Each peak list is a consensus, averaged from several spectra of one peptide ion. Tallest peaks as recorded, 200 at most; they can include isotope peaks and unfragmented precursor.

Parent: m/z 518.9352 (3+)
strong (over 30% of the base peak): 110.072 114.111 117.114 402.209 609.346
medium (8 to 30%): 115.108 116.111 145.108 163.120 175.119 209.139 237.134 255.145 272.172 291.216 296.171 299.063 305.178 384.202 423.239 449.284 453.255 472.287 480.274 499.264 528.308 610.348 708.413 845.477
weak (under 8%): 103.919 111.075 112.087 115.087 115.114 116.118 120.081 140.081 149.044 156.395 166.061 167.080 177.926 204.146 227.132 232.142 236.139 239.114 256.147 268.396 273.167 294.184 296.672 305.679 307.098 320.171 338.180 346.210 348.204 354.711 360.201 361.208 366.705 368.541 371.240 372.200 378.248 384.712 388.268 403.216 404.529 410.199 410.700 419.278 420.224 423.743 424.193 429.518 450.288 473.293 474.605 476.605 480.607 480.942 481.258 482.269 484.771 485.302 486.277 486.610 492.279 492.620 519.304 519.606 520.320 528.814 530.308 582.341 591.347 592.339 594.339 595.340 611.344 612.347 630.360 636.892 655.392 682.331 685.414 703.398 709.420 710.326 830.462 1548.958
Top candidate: (+144.10)-SST(+79.97)PLHVHTVPR [likely, 70%] / (+144.10)-SS(+79.97)TPLHVHTVPR [long shot, 30%]
Taxon: Mus musculus
Peak annotations, assuming the first:
110.07  Imm-H
111.08  Imm-H M+1
112.09  Imm-R-NH3
114.11  reporter ion
115.11  reporter ion
115.11  reporter ion
116.11  reporter ion
116.12  reporter ion
117.11  reporter ion
145.11  intact tag
175.12  y1+
204.15  a1+
209.14  internal HV-CO
232.14  b1+
237.13  internal HV
239.11  internal HT
255.15  y2-NH3+
256.15  y2-NH3+ M+1
272.17  y2+
296.17  y5-H2O++
296.67  y5-H2O++ M+1
305.18  y5++
305.68  y5++ M+1
320.17  internal VHT-H2O
338.18  internal VHT
348.20  internal PLH
354.71  y6++
371.24  y3+
402.21  b3-H3PO4+
403.22  b3-H3PO4+ M+1
423.24  y7++
423.74  y7++ M+1
424.19  b6++
472.29  y4+
473.29  y4+ M+1
486.28  prec-H3PO4+++
486.61  prec-H3PO4+++ M+1
499.26  b4-H3PO4+
528.31  y9++
528.81  y9++ M+1
609.35  y5+
610.35  y5+ M+1
611.34  y5+ M+2
612.35  b5-H3PO4+
682.33  a5+
708.41  y6+
709.42  y6+ M+1
710.33  b5+
845.48  y7+

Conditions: The biological material was derived from Mus musculus. Method used for fragmentation: HCD.